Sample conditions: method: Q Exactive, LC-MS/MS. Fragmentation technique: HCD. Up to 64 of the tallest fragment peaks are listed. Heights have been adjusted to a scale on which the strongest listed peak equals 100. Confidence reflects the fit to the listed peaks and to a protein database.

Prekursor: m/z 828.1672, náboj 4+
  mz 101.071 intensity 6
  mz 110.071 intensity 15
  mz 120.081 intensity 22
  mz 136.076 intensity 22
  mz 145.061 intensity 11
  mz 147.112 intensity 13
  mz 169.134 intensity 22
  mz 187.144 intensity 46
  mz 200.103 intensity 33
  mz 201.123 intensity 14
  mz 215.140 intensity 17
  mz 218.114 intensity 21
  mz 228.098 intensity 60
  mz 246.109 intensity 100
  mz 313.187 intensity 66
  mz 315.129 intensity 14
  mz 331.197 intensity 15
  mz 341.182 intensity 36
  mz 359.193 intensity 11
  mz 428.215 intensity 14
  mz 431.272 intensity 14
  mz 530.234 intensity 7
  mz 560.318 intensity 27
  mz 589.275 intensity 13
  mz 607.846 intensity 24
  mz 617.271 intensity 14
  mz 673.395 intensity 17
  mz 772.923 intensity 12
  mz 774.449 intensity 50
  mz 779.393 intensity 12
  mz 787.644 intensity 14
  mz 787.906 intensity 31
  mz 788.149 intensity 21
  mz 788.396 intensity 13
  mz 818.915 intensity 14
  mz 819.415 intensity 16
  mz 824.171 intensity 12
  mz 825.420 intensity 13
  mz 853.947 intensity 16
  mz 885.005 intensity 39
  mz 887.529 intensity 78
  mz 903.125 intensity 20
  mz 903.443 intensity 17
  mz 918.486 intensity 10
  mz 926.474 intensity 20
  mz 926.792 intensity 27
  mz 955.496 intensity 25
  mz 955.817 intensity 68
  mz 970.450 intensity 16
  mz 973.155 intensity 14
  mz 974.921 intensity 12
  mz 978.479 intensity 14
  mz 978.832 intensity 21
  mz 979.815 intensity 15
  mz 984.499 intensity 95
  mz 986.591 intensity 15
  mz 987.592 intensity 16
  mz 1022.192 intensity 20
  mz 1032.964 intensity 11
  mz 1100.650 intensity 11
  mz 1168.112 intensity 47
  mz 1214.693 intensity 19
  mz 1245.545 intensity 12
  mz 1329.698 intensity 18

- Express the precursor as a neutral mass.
  3308.640 Da, from (m/z − 1.00728) × 4.

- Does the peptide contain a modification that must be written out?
  Modifications to report: none.

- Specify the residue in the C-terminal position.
  Residue: lysine (K).

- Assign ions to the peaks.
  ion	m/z
y_1 +K	147.112
y_3 +QR	431.272
y_4 +E	560.318
y_5 +L	673.395
y_6 +T	774.449
y_7 +L	887.529
y_8 +V	986.591
y_9 +N	1100.650
y_10 +N	1214.693
y_10++	607.846
y_11 +D	1329.698
y_14++ +YTL	853.947
y_19++	1168.112
y_23+++	926.474
y_24+++ +S	955.496
y_25+++ +S	984.499
y_26+++ +I	1022.192
b_2 +SG	145.061
b_3 +T	246.109
b_4 +I	359.193
b_3-H2O	228.098
b_4-H2O	341.182
b_5-H2O	428.215
a_3	218.114
a_4	331.197
internal TI-CO	187.144
internal IS	201.123
internal TI	215.140
Imm-Q	101.071
Imm-H	110.071
Imm-F	120.081
Imm-Y	136.076
y_8 iso1	987.592

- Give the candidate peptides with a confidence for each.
  SGTISSASFHPQQFQYTLDNNVLTLEQRK
Probability correct: 99%

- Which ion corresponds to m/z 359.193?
  At m/z 359.193 the ion is b_4, which denotes the first 4 residues (SGTI), charge 1+.

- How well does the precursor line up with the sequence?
  theoretical_mz=828.1679; error=-0.9 ppm.

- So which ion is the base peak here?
  Peak at m/z 246.109, assigned b_3: the first 3 residues (SGT), charge 1+.

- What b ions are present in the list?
  b2, b3 and b4.